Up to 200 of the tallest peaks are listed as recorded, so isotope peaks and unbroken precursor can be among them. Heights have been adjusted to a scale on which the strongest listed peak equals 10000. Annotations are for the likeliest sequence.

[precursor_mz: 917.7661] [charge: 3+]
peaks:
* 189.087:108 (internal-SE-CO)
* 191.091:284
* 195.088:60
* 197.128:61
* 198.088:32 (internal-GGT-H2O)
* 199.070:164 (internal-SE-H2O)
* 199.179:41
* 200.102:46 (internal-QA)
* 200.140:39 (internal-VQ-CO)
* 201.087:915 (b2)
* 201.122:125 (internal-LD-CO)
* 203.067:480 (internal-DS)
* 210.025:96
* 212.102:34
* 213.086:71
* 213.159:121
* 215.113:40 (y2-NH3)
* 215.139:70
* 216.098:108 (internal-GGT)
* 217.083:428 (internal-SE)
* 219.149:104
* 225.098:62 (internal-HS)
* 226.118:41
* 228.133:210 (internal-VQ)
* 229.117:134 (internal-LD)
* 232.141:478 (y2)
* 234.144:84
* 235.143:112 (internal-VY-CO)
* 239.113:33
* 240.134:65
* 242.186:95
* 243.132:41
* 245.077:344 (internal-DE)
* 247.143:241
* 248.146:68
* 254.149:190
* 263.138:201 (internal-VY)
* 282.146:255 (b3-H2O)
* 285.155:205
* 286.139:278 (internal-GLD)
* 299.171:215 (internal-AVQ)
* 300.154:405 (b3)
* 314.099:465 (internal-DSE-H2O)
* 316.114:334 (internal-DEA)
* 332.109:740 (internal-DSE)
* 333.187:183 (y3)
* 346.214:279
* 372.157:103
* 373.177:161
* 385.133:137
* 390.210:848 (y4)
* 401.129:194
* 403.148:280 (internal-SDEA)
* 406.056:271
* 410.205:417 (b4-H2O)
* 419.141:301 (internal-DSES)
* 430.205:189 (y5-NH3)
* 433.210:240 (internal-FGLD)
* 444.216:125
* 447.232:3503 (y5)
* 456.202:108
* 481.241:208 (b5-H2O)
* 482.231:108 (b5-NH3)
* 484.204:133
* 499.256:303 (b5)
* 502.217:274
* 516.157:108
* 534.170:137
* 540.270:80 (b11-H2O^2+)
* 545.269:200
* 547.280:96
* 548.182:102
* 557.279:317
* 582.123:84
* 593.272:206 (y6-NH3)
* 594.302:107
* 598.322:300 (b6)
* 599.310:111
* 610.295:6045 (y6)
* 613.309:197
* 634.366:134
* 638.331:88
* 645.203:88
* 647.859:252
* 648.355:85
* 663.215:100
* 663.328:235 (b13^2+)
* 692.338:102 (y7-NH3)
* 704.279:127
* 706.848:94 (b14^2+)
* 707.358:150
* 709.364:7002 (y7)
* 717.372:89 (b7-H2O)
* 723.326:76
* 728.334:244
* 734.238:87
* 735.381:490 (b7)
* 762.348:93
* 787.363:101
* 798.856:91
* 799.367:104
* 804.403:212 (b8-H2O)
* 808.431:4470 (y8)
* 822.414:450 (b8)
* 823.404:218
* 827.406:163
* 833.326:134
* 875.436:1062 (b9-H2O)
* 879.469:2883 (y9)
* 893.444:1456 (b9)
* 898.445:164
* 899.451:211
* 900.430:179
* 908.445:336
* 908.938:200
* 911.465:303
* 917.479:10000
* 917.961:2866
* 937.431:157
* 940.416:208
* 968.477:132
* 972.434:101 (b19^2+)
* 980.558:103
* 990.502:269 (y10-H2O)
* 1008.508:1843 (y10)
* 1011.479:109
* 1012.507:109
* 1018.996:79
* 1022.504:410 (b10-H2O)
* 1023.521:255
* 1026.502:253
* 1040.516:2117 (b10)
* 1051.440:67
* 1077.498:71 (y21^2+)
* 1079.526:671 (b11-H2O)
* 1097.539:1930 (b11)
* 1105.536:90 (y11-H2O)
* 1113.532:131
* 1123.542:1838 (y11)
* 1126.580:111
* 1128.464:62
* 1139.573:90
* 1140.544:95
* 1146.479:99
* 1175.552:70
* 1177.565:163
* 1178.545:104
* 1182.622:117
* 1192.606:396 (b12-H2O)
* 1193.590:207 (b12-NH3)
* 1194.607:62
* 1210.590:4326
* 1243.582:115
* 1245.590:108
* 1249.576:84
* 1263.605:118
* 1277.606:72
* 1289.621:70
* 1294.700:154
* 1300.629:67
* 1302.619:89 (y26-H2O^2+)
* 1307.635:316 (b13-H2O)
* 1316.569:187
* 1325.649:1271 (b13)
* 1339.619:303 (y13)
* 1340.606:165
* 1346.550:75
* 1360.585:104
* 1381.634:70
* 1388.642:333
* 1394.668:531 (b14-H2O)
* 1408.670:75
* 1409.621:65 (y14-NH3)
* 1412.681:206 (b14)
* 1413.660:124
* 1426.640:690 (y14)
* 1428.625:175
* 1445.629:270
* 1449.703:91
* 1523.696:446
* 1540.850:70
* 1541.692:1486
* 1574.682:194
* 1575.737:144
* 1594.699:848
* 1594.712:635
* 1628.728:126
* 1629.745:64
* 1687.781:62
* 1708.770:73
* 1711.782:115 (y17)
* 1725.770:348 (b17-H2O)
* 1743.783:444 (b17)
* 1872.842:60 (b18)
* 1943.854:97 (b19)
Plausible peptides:
- EAVQAVHSAFGLDSESDEAVVYGGTGR: confident
Molecular formula: C117H179N33O44
Monoisotopic mass: 2750.2784 Da
Precursor mass error: -0.7 ppm
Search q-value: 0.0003

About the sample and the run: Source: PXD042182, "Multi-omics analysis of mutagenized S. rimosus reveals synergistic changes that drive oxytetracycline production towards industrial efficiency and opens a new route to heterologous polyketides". Organism: Streptomyces rimosus subsp. rimosus. The sample: material: cells. Digestion enzyme: trypsin. The instrument used was Q Exactive HF. The peak lists were processed by MaxQuant, which moves fragments of known charge to their 1+ m/z.